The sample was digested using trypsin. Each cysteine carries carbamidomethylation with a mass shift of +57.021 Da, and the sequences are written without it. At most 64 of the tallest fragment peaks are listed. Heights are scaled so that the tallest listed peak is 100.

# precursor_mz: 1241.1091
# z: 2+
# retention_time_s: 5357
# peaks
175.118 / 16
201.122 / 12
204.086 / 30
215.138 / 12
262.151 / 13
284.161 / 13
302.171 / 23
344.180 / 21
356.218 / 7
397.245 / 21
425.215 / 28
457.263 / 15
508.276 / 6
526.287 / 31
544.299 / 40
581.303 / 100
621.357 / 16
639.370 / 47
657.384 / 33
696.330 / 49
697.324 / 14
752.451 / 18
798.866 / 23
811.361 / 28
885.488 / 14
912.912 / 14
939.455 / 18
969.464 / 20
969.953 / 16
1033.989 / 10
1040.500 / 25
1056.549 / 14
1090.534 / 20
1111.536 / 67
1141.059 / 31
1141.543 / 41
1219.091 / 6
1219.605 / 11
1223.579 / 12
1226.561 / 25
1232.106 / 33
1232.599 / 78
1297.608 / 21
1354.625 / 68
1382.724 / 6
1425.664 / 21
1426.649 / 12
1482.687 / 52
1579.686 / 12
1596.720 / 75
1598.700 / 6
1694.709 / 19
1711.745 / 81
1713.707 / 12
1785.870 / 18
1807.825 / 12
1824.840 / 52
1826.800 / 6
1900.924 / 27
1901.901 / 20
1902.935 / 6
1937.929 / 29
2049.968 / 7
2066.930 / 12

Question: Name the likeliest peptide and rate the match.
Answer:
1) TVTLELLDNGAGADATKDDGVYSR (high)

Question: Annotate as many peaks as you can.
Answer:
y1	175.118
y2	262.151
y3	425.215
y5	581.303
y6	696.330
y7	811.361
y8	939.455
y9	1040.500
y10	1111.536
y11	1226.561
y12	1297.608
y13	1354.625
y14	1425.664
y15	1482.687
y16	1596.720
y16 2+	798.866
y17	1711.745
y18	1824.840
y18 2+	912.912
y19	1937.929
y19 2+	969.464
y20	2066.930
y20 2+	1033.989
y21 2+	1090.534
y22 2+	1141.059
b2	201.122
b3	302.171
b5	544.299
b6	657.384
b8	885.488
b10	1056.549
b18	1785.870
b19	1900.924
y16-NH3	1579.686
y17-NH3	1694.709
y18-NH3	1807.825
y20-NH3	2049.968
b3-H2O	284.161
b4-H2O	397.245
b5-H2O	526.287
b6-H2O	639.370
b7-H2O	752.451
parent-H2O 2+	1232.106
parent-NH3 2+	1232.599
internal TL	215.138
internal TLE	344.180
internal LEL	356.218
internal TLEL	457.263

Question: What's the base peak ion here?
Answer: Identity of m/z 581.303: y5 - the last 5 residues (GVYSR), charge 1+.